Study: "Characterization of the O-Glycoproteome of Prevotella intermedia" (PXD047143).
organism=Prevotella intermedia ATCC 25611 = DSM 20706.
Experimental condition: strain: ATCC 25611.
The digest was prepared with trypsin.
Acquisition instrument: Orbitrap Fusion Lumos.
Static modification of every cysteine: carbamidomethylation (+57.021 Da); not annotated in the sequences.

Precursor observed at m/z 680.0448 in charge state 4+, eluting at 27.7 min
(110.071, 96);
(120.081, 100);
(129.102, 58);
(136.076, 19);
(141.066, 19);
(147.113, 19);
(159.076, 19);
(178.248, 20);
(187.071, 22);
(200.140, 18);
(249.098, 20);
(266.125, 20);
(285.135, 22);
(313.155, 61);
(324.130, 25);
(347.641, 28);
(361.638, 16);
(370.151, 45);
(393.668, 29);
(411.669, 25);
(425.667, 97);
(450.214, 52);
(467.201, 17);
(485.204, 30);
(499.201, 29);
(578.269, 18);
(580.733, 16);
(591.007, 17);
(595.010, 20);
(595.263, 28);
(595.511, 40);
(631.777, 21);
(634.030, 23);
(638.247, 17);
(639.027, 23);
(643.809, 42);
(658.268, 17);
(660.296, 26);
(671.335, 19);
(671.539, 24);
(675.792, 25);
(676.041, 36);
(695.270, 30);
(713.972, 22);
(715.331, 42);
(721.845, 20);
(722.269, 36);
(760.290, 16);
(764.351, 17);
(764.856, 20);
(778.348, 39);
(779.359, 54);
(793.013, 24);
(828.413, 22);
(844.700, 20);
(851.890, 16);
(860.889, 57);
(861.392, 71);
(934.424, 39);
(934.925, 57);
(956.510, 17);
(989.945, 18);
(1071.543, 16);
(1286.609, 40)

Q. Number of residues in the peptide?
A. 21 amino acid residues.

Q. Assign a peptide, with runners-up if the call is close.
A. GEHM(+15.99)NHQFYDNEQDKIHQHFF (prob. 95%)

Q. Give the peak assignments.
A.
F immonium 120.081
b7^2 425.667
H immonium 110.071
y13^2 M+1 861.392
y2 313.155
y14^2 M+1 934.925
y13^2 860.889
y12^2 779.359
y3 450.214
y5 715.331
y14^2 934.424
p-NH3^4 M+1 676.041
b6 722.269
b11^2 695.270
b8^2 499.201
p-NH3^4 675.792
b3 324.130
b17^3 713.972
y6 828.413
internal HF 285.135
b2 187.071
internal HQ 266.125
y11^2 721.845
Y immonium 136.076
a2 159.076
y4 578.269
y15-NH3^2 989.945
b10^2 638.247
b6-CH4SO 658.268
y7 956.510
y13-H2O^2 851.890
y8 1071.543
b6^2 361.638
b9^2 580.733